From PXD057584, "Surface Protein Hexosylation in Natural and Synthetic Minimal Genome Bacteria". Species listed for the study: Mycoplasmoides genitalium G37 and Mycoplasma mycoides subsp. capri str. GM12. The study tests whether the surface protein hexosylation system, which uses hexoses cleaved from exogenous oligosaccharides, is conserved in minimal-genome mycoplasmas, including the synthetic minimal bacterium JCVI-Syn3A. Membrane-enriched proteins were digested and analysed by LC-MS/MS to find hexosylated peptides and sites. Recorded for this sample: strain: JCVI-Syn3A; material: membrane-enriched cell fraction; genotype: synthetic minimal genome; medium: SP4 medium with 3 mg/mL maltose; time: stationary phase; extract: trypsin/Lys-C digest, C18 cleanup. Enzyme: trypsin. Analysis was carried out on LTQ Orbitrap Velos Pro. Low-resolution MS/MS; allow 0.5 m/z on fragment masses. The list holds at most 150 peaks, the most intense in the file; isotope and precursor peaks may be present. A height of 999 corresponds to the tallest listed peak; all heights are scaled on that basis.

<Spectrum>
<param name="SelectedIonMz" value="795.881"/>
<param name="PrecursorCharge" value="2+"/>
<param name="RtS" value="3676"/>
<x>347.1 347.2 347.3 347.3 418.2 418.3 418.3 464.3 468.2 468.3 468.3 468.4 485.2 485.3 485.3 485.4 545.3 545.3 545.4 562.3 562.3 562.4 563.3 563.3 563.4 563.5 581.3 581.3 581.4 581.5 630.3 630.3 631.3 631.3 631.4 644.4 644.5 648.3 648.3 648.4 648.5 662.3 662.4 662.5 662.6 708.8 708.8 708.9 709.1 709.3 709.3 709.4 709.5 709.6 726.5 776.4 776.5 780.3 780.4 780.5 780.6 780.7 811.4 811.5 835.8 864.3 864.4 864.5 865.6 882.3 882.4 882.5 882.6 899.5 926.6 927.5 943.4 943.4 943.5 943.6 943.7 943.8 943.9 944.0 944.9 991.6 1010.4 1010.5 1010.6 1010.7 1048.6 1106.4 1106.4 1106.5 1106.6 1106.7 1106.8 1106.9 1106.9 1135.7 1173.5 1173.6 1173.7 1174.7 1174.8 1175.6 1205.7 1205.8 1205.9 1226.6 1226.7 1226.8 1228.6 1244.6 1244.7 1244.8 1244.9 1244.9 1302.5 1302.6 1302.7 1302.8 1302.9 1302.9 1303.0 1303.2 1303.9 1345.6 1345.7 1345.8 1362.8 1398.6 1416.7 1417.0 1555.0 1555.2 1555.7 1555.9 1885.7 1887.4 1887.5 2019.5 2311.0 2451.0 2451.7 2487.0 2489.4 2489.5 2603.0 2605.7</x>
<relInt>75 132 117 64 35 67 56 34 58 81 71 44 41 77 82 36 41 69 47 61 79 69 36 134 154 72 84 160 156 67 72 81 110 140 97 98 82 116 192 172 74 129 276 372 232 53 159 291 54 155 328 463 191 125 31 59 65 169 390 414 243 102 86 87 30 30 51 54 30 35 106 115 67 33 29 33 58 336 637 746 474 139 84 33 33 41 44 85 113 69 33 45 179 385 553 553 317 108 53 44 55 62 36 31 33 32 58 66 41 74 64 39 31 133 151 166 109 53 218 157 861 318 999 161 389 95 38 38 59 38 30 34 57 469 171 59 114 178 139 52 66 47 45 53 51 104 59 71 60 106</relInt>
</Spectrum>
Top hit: SSNPVYYAQYATAR [confident, 99%]
Mods: none
Formula: C71H103N19O23
Calculated monoisotopic mass: 1589.7474 Da
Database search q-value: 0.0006
Neutral mass: 1589.747 Da
Specificity: one end was not made by the enzyme
Annotation: 347.2 (y3); 418.3 (y4); 468.3 (b5-NH3); 485.3 (b5); 563.4 (y5-H2O); 581.3 (y5); 630.3 (b6-H2O); 631.3 (b6-NH3); 648.3 (b6); 708.9 (y12++); 709.4 (y6); 780.5 (y7); 811.5 (b7); 864.5 (b8-H2O); 882.5 (b8); 926.6 (y8-NH3); 943.6 (y8); 1010.6 (b9); 1106.6 (y9); 1173.6 (b10); 1205.8 (y10); 1226.6 (b11-H2O); 1244.8 (b11); 1302.9 (y11); 1345.7 (b12); 1417.0 (y12)